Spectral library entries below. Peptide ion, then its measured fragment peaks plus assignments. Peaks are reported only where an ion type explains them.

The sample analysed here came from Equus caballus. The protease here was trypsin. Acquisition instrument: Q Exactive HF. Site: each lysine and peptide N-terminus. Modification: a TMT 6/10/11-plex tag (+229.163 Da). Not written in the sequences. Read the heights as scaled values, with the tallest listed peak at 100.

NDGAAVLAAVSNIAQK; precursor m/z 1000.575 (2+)
  230.170 [100] tag ion
  344.213 [16] b1
  376.275 [49] y1
  459.239 [56] b2
  504.334 [33] y2
  516.261 [16] b3
  559.303 [15] a4
  575.371 [43] y3
  587.298 [31] b4
  630.340 [11] a5
  658.335 [62] b5
  688.454 [12] y4
  729.408 [11] a6
  757.403 [62] b6
  802.498 [11] y5
  870.487 [35] b7
  889.529 [30] y6
  941.524 [28] b8
  988.597 [16] y7
  992.069 [13] precursor-NH3 2+
  1012.562 [28] b9
  1059.635 [19] y8
  1111.629 [14] b10
  1130.672 [23] y9
  1243.756 [20] y10
  1312.706 [9] b12
  1342.824 [7] y11
  1413.861 [7] y12
  1425.788 [7] b13
  1541.920 [8] y14
How sure: 0.99

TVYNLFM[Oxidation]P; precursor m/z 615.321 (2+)
  116.071 [27] y1
  120.081 [89] F immonium
  136.076 [12] Y immonium
  199.108 [16] y2-CH4SO
  230.170 [52] tag ion
  245.095 [6] y2-H2O
  263.106 [12] y2
  278.113 [5] int YN
  331.218 [9] b1
  402.291 [5] a2
  430.286 [25] b2
  593.349 [27] b3
  679.397 [9] a4
  707.392 [100] b4
  792.482 [20] a5
  820.476 [53] b5
  967.545 [8] b6
How sure: 0.99

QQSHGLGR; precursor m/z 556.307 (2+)
  110.072 [51] H immonium
  158.092 [25] y1-NH3
  175.119 [79] y1
  215.114 [15] y2-NH3
  230.170 [78] tag ion
  330.234 [34] a1
  355.693 [55] b4 2+
  358.228 [48] b1
  384.203 [100] b5 2+
  402.247 [24] y4
  440.745 [21] b6 2+
  486.286 [37] b2
  539.304 [19] y5
  547.305 [20] precursor-H2O 2+
  547.798 [41] precursor-NH3 2+
  573.319 [56] b3
  626.337 [39] y6
  682.384 [16] a4
  710.375 [16] b4
  754.396 [23] y7
  767.400 [21] b5
How sure: 0.99

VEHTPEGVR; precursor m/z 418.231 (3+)
  110.072 [100] H immonium
  112.087 [8] R-NH3 immonium
  158.092 [18] y1-NH3
  175.119 [52] y1
  199.108 [6] int TP
  227.102 [5] int PE
  230.170 [26] tag ion
  279.155 [10] y5 2+
  284.124 [5] int PEG
  298.173 [14] b3 2+
  301.243 [6] a1
  329.238 [13] b1
  331.208 [29] y3
  348.697 [5] b4 2+
  412.229 [12] precursor-H2O 3+
  430.286 [12] a2
  442.240 [6] y4-H2O
  458.281 [64] b2
  460.250 [24] y4
  540.276 [5] y5-NH3
  557.304 [39] y5
  567.345 [6] a3
  595.339 [10] b3
How sure: 0.99

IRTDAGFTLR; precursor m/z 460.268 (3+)
  112.087 [13] R-NH3 immonium
  120.081 [46] F immonium
  158.092 [23] y1-NH3
  175.119 [100] y1
  230.170 [53] tag ion
  250.181 [11] b2 2+
  315.259 [10] a1
  343.254 [18] b1
  358.218 [62] b4 2+
  389.250 [19] y3
  422.247 [14] b6 2+
  495.782 [14] b7 2+
  536.319 [12] y4
  537.299 [10] b8-H2O 2+
  546.304 [17] b8 2+
  593.340 [31] y5
  664.377 [32] y6
  698.402 [23] b4-NH3
How sure: 0.99

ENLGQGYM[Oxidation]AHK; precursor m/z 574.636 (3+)
  110.072 [100] H immonium
  136.076 [44] Y immonium
  230.170 [61] tag ion
  257.171 [23] y2 2+
  359.213 [9] b1
  376.275 [60] y1
  473.255 [23] b2
  513.334 [28] y2
  553.307 [10] precursor-CH4SO 3+
  558.344 [17] a3
  584.371 [19] y3
  586.339 [11] b3
  643.361 [18] b4
  667.408 [12] y4-CH4SO
  771.419 [15] b5
  828.441 [27] b6
  963.508 [10] a7
  991.504 [8] b7
How sure: 0.99